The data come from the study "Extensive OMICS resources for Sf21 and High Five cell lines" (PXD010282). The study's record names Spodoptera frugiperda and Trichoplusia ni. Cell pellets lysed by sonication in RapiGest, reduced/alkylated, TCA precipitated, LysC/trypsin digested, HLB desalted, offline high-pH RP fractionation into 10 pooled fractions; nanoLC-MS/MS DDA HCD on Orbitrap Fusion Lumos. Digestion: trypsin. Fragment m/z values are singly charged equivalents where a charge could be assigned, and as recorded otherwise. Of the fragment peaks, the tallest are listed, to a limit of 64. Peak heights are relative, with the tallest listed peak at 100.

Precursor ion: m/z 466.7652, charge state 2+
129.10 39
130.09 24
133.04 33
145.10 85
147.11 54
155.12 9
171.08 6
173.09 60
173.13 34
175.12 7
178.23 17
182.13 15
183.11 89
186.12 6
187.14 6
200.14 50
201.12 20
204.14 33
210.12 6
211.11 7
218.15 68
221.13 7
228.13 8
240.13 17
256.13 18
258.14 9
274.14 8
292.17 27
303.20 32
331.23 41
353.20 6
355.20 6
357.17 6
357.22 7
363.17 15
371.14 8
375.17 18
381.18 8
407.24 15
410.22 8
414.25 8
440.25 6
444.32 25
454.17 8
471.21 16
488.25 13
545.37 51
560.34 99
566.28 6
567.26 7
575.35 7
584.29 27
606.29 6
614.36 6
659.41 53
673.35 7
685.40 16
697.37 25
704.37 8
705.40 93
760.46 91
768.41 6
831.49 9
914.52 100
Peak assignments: y1 at 147.11, y2 at 218.15, y3 at 331.23, y4 at 444.32, y5 at 545.37, y6 at 705.40, y6 2+ at 353.20, b2 at 228.13, y1-H2O at 129.10, y1-NH3 at 130.09, y2-NH3 at 201.12, b2-H2O at 210.12, b2-NH3 at 211.11, b3-NH3 at 371.14, b4-H2O at 471.21, b5-H2O at 584.29, b6-H2O at 697.37, b7-H2O at 768.41, a2 at 200.14, int C(cam)TI at 375.17, int C(cam)TIL at 488.25, imm(C(cam)) at 133.04
Candidate sequences:
#1 QVC(cam)TILAK [near certain]
Mods: carbamidomethylation on C3
Error: -0.3 ppm
Explained intensity: 39%
Cleavages seen: 6 of 7
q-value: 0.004
Neutral mass: 931.516 Da
Residues the ladder does not order: Q1-V2